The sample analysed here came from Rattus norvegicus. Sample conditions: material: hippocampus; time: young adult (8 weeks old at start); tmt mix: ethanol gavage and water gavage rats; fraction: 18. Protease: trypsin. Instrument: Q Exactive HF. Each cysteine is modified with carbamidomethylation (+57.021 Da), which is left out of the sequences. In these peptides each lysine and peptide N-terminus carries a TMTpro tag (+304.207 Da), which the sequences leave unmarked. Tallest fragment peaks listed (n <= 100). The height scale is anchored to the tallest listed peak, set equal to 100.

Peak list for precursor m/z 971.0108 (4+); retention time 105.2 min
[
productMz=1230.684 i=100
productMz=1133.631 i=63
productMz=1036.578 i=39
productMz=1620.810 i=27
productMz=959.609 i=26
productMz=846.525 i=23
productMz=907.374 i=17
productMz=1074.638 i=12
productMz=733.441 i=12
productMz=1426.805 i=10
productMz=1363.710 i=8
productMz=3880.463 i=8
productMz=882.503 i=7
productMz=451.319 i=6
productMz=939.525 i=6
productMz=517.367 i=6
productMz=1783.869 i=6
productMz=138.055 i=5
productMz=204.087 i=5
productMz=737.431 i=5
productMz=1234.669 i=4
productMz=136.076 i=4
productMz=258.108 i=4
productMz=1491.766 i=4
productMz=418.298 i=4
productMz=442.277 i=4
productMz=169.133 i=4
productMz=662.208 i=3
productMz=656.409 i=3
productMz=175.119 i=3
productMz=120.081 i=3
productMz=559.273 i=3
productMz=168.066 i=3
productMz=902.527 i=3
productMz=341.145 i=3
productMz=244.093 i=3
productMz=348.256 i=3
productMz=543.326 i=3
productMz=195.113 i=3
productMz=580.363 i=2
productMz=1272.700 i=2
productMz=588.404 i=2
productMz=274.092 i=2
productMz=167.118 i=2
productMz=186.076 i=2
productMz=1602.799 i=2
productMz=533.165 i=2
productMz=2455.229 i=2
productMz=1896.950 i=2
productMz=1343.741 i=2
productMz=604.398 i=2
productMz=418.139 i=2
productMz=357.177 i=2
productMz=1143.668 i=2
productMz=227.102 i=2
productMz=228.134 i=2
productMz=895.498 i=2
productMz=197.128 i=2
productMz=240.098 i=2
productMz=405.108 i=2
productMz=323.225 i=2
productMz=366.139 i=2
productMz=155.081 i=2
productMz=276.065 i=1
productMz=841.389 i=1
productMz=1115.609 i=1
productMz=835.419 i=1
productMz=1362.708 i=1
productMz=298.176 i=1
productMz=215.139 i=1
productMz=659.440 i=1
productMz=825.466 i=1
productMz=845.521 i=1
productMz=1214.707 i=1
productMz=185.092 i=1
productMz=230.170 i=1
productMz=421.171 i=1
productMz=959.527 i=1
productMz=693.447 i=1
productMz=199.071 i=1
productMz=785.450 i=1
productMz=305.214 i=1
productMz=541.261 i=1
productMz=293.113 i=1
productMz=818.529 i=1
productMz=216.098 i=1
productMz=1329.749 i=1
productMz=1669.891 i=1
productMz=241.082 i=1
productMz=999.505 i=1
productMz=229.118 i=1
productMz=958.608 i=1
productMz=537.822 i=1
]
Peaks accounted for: 175.119 (y1+), 442.277 (y4+), 543.326 (y5+), 656.409 (y6+), 785.450 (y7+), 882.503 (y8+), 939.525 (y9+), 1036.578 (y10+), 1133.631 (y11+), 1230.684 (y12+), 1329.749 (y13+), 1426.805 (y14+), 1669.891 (y16+), 418.298 (b1+), 517.367 (b2+), 604.398 (b3+), 733.441 (b4+), 846.525 (b5+), 959.609 (b6+), 1074.638 (b7+), 1234.669 (b8+), 1363.710 (b9+), 1491.766 (b10+), 1620.810 (b11+), 1783.869 (b12+), 1896.950 (b13+), 2455.229 (b18+), 1602.799 (b11-H2O+), 818.529 (a5+), 155.081 (int(PG)), 167.118 (int(PP-CO)), 169.133 (int(PV-CO)), 195.113 (int(PP)), 197.128 (int(PV)), 215.139 (int(IT)), 216.098 (int(NE-CO)), 227.102 (int(EP)), 228.134 (int(LN)), 229.118 (int(ID)), 240.098 (int(EQ-H2O)), 244.093 (int(NE)), 258.108 (int(EQ)), 276.065 (int(DC)), 293.113 (int(EY)), 341.145 (int(NEP)), 357.177 (int(LNE)), 405.108 (int(DCE)), 418.139 (int(CEQ)), 421.171 (int(QEY)), 533.165 (int(DCEQ)), 136.076 (Imm-Y), 305.214 (cleaved tag)
Top hit: LVSELIDCEQEYITTLNEPVPPPGPELTPGLR [0.99]
PTMs: only the fixed ones; Mass error: +0.0 ppm; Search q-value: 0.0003; Order not fixed by the main ion series: T14-L16, N17-E18, P29-L31